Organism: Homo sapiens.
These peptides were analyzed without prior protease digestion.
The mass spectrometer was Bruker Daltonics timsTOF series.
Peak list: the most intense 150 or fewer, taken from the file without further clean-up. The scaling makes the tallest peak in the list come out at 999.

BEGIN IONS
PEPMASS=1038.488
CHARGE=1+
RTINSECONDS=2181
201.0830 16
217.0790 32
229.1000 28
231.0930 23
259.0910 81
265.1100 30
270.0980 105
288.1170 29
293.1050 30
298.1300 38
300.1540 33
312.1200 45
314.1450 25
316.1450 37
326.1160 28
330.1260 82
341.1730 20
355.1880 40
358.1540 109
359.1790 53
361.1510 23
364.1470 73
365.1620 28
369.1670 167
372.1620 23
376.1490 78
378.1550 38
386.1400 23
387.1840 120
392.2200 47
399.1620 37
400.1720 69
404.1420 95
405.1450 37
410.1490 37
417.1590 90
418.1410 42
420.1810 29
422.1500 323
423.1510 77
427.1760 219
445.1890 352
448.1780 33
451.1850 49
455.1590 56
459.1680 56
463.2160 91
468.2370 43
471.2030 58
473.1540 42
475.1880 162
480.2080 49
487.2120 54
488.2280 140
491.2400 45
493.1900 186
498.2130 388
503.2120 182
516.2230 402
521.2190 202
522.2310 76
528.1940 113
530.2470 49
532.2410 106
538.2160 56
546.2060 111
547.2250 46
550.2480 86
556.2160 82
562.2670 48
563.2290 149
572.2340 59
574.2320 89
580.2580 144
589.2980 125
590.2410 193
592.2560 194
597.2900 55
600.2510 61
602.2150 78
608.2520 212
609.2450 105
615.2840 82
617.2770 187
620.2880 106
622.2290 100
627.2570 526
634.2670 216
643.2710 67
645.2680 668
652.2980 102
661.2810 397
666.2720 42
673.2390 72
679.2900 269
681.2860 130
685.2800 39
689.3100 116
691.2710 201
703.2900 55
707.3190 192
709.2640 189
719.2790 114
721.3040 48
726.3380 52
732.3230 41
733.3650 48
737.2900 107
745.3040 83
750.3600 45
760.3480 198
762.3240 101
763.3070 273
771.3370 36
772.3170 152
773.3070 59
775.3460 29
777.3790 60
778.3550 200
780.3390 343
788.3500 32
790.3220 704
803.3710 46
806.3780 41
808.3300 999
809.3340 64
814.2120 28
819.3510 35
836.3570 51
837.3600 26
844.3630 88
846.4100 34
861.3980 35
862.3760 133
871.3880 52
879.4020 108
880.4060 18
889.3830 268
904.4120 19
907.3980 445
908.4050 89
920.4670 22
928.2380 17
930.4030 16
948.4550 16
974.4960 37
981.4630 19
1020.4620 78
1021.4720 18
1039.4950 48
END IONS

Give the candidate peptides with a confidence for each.
AESVEEYVL
Match probability: 0.99

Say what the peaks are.
201.0830 -> b2, 288.1170 -> b3, 316.1450 -> internal ESV, 358.1540 -> internal VEE, 387.1840 -> b4, 404.1420 -> internal EEY-H2O, 405.1450 -> internal EEY-H2O 13C, 422.1500 -> internal EEY, 423.1510 -> internal EEY 13C, 445.1890 -> internal ESVE, 488.2280 -> a5, 498.2130 -> b5-H2O, 516.2230 -> b5, 521.2190 -> internal VEEY, 522.2310 -> internal VEEY 13C, 617.2770 -> a6, 627.2570 -> b6-H2O, 645.2680 -> b6, 733.3650 -> y6-H2O, 780.3390 -> a7, 790.3220 -> b7-H2O, 808.3300 -> b7, 809.3340 -> b7 13C, 879.4020 -> a8, 880.4060 -> a8 13C, 889.3830 -> b8-H2O, 907.3980 -> b8, 908.4050 -> b8 13C

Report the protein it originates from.
Integrator complex subunit 1 (INTS1, Q8N201), residues 322 to 330.

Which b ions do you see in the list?
b2, b3, b4, b5, b6, b7 and b8.